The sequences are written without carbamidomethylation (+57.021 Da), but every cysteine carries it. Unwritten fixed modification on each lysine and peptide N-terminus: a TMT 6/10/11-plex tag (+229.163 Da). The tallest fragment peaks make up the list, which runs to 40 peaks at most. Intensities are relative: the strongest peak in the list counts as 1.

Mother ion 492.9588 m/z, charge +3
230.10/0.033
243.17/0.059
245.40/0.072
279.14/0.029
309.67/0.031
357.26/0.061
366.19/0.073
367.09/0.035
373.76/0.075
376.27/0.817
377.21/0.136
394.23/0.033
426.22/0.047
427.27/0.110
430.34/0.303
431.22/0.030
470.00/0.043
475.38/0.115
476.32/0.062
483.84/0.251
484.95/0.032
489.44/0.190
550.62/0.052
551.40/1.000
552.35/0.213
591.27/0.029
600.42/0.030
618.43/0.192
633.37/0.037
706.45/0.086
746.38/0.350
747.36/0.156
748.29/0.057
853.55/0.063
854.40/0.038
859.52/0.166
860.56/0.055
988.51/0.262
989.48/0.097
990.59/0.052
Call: ACRELELK
Match confidence: confident, 98%
Other possibilities: n/a
Formula: C58[13C]8H115N15[15N]2O18S
Calculated mass: 1475.8536 Da
Backbone bonds with an ion: 4 of 7
Observed mass: 1475.855 Da
Order not shown by the fragments: A1-E4
Peak assignments:
376.27: y1
489.44: y2
245.40: y2++
618.43: y3
366.19: y4++
746.38: b4
373.76: b4++
859.52: b5
430.34: b5++
988.51: b6
551.40: b7++
357.26: y4-H2O++
377.21: y1 iso1
747.36: b4 iso1
989.48: b6 iso1

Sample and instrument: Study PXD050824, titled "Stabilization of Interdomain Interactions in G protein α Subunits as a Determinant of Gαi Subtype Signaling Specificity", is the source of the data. The sample was prepared from Homo sapiens. For digestion, trypsin was used. Spectra from Orbitrap Fusion, fragmentation method CID. The fragment scans are low resolution (about ±0.5 m/z).